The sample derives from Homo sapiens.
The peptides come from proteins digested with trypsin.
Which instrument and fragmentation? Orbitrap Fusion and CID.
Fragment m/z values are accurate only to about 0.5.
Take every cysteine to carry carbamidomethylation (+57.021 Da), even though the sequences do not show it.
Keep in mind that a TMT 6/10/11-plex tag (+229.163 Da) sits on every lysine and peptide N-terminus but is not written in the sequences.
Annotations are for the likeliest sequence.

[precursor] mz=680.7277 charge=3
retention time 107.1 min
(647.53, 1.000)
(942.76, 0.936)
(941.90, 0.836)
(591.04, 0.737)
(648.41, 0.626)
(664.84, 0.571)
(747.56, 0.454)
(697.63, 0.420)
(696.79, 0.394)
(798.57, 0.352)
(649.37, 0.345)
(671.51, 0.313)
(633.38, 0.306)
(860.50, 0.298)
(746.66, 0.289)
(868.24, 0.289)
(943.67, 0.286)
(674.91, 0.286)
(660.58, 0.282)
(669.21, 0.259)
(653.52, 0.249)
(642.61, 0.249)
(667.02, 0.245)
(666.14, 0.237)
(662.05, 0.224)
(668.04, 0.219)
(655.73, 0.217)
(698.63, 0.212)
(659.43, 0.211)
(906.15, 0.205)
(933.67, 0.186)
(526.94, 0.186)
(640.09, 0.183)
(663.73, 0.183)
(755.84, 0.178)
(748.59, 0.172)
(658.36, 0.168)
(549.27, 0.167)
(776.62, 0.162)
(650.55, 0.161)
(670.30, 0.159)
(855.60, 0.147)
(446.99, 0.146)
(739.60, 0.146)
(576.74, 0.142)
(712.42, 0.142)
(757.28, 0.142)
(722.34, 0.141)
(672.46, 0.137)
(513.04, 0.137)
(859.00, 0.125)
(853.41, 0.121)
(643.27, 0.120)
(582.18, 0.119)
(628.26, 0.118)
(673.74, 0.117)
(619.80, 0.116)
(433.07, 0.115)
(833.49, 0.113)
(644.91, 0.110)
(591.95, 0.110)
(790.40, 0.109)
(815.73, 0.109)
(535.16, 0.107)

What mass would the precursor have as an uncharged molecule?
2039.161 Da = 3 × (m/z − 1.00728).

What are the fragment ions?
446.99,b4^2+
526.94,b5^2+
549.27,y5
591.04,b6^2+
647.53,b7^2+
660.58,a2
674.91,prec-H2O^3+
696.79,b8^2+
746.66,b9^2+
747.56,y7
748.59,y7 isotope
833.49,b11^2+
855.60,y13^2+
860.50,y8
933.67,b13^2+

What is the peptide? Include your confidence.
* TKGFCQLVVSSSLR (99%)

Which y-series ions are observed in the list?
y5, y7, y8 and y13.